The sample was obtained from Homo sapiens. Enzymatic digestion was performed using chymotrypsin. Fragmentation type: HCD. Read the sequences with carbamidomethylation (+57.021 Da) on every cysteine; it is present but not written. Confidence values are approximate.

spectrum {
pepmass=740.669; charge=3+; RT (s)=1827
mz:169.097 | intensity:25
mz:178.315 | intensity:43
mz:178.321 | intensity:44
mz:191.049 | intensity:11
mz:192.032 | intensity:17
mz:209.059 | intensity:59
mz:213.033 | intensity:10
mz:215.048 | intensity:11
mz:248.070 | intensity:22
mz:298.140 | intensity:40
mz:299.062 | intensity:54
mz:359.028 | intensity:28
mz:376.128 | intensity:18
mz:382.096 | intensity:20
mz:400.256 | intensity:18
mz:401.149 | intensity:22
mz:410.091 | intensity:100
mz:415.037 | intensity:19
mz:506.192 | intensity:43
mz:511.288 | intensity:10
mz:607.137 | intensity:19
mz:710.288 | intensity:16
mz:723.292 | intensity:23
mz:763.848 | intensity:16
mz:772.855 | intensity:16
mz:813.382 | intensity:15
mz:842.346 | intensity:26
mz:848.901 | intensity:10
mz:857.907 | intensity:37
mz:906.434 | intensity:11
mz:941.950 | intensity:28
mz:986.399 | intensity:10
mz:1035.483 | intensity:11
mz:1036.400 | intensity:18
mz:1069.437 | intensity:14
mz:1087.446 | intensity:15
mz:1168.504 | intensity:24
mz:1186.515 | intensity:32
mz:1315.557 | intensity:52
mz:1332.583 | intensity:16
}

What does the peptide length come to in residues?
20 residues long.

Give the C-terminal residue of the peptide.
The residue is cysteine (C).

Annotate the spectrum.
506.192 -> y4, 248.070 -> b2, 376.128 -> b3, 842.346 -> b7, 986.399 -> b9, 1087.446 -> b10, 1186.515 -> b11, 1315.557 -> b12, 772.855 -> b14 2+, 857.907 -> b16 2+, 906.434 -> b17 2+, 1069.437 -> b10-H2O, 1168.504 -> b11-H2O, 763.848 -> b14-H2O 2+, 813.382 -> b15-H2O 2+, 848.901 -> b16-H2O 2+, 400.256 -> internal KTVA

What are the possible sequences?
#1 SCQVTHEGSTVEKTVAPTEC, 99%

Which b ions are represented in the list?
b2, b3, b7, b9, b10, b11, b12, b14, b16 and b17.

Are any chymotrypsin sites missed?
It has none.